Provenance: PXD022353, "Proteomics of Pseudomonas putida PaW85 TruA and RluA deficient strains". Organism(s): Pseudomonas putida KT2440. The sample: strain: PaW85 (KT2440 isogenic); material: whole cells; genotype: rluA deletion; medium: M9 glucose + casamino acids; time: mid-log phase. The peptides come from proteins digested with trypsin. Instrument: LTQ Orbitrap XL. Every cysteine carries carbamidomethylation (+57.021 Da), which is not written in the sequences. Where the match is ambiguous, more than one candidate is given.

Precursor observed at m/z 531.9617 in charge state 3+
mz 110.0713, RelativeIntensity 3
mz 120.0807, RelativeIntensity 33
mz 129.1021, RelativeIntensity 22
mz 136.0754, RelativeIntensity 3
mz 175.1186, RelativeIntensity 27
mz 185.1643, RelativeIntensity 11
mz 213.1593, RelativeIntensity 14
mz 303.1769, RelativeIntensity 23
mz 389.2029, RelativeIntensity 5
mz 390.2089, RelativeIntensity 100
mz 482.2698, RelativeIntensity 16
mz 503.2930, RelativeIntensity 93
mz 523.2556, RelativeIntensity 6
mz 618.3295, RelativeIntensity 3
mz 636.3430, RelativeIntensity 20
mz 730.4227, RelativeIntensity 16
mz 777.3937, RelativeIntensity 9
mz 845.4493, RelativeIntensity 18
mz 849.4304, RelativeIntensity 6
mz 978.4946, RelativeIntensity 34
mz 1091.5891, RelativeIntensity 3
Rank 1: LNHASLLDGGLLSGAR (confidence 0.99)
Molecular formula: C68H116N22O22
Monoisotopic mass: 1592.8635 Da
Error: -0.1 ppm
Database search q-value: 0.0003
Protein's organism: Pseudomonas putida
Measured neutral mass: 1592.863 Da
Residues the ladder does not order: L1-S5, G14-A15
Labelled peaks:
175.12  y1
303.18  y3
390.21  y4
503.29  y5
730.42  y8
845.45  y9
523.26  b5
636.34  b6
978.49  b10
1091.59  b11
618.33  b6-H2O
110.07  H immonium